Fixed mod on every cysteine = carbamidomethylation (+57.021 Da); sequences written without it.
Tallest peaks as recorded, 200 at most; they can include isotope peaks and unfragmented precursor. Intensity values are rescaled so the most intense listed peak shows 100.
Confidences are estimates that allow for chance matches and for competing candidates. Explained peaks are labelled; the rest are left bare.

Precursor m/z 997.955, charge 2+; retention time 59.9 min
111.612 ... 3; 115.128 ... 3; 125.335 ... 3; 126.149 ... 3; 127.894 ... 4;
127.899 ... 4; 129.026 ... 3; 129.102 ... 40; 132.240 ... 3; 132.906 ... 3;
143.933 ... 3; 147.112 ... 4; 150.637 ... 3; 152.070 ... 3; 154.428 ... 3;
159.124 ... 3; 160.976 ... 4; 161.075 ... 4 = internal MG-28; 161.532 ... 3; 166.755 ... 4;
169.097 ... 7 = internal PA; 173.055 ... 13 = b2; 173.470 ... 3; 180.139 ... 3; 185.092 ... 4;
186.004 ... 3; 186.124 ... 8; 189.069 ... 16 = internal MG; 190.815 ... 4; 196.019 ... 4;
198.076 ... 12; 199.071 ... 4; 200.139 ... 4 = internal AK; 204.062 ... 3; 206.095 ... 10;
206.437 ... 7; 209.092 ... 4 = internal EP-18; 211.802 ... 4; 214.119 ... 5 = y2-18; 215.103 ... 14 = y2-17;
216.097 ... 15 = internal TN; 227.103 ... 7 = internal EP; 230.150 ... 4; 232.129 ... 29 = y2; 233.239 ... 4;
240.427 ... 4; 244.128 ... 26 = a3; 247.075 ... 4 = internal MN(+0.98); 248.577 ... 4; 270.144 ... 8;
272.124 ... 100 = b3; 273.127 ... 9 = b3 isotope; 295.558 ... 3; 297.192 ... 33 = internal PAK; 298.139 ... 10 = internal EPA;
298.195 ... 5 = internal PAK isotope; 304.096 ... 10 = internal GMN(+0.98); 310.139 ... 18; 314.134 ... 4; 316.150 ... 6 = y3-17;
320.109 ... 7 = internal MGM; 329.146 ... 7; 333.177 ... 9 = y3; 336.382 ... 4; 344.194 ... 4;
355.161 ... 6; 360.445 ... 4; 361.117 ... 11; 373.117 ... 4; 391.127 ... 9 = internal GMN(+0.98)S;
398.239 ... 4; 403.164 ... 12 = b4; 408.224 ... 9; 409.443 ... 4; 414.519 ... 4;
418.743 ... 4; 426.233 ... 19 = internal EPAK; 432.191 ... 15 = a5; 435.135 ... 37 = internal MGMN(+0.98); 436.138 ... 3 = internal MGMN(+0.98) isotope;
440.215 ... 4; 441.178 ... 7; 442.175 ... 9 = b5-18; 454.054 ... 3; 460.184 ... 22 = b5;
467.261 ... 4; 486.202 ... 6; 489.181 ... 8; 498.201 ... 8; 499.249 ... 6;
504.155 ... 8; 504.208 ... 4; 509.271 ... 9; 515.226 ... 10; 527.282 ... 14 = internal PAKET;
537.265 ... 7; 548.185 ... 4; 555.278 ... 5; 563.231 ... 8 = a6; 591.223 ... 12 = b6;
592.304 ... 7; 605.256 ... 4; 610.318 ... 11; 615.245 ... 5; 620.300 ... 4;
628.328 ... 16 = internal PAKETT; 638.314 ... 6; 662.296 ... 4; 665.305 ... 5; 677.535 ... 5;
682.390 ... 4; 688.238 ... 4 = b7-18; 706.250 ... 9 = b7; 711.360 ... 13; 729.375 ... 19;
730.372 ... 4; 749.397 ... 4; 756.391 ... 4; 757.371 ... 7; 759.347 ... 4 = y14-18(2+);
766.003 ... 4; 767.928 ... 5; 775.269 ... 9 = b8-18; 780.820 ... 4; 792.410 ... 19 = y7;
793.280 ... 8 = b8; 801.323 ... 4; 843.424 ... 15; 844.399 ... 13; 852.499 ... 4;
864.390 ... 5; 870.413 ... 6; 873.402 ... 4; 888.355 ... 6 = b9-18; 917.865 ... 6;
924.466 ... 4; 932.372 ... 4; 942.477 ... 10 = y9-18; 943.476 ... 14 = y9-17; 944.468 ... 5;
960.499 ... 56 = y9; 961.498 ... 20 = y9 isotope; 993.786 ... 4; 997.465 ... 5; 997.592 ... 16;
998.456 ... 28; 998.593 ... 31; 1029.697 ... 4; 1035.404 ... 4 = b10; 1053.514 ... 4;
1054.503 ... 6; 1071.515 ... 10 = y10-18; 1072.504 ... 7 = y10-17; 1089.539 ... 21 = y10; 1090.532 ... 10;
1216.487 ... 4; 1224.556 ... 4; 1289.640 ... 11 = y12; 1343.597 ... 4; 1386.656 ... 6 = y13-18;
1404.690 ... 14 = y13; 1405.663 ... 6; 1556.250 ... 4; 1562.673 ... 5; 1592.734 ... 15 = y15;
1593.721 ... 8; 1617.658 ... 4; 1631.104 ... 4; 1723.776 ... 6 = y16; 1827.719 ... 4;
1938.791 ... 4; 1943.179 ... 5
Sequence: DGVMGMN(+0.98)SIEPAKETTTNV
Estimated confidence: high
Mods: deamidation on N7
Calculated mass: 1993.8973 Da
Intensity explained: 51%
Cleavages seen: 12 of 18
Protein match: Solute carrier family 2, facilitated glucose transporter member 14 (SLC2A14, Q8TDB8)
Measured neutral mass: 1993.895 Da
Stretches of unproven order: D1-G2, P11-A12, K13-T16, N18-V19

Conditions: The analysed material came from Homo sapiens. Sample details: clinical group: histologically normal; time: adult; material: testis; extract: basic reversed-phase peptide fractionation; method: basic reversed-phase fractionation, LTQ Orbitrap Elite; fraction: 22. The spectra were recorded with HCD fragmentation.